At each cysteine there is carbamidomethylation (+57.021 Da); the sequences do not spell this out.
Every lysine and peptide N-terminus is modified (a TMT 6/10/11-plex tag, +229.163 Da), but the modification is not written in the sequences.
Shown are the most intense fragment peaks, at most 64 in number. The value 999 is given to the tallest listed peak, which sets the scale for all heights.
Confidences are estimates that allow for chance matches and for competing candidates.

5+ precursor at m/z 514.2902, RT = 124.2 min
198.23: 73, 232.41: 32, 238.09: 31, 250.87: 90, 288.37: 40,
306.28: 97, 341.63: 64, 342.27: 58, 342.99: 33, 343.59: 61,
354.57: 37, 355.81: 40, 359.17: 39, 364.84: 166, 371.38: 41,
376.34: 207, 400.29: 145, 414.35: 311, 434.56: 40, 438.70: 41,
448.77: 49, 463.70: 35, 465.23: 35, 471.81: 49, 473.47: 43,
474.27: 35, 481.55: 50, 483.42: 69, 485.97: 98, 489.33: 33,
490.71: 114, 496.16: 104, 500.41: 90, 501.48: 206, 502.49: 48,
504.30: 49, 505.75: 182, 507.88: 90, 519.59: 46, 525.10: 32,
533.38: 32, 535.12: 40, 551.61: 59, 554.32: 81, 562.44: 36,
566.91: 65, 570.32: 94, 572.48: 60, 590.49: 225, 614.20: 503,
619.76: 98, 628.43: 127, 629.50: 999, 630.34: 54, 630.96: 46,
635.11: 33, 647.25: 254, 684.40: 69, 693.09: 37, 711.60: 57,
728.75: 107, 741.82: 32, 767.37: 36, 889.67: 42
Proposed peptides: {"IASQVAALDLGYKPGVEAIR, carrying a calcium ion in place of two protons (+37.947 Da) at an undetermined site": "high"}
Source protein: NADH-ubiquinone oxidoreductase 75 kDa subunit, mitochondrial (Ndufs1, Q91VD9) | Position in protein: 519-538 | Precursor neutral mass: 2566.415 Da
Fragment ions:
629.50	b(4)
614.20	y(15)^3+
414.35	b(2)
647.25	y(16)^3+
590.49	y(14)^3+
501.48	b(3)
364.84	b(5)^2+
728.75	b(5)
483.42	b(3)-H2O
630.34	b(4) iso1
502.49	b(3) iso1
473.47	a(3)
288.37	y(2)

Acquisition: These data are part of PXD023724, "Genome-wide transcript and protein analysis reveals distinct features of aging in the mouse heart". Organism: Mus musculus. Recorded for this sample: strain: Diversity Outbred; material: heart; mixed in run: 10 mice of ages 6, 12 and 18 months, both sexes. Peptides were generated by digestion with trypsin. Instrument: Orbitrap Fusion (fragmentation by CID). Expect fragment mass errors of up to 0.5 m/z.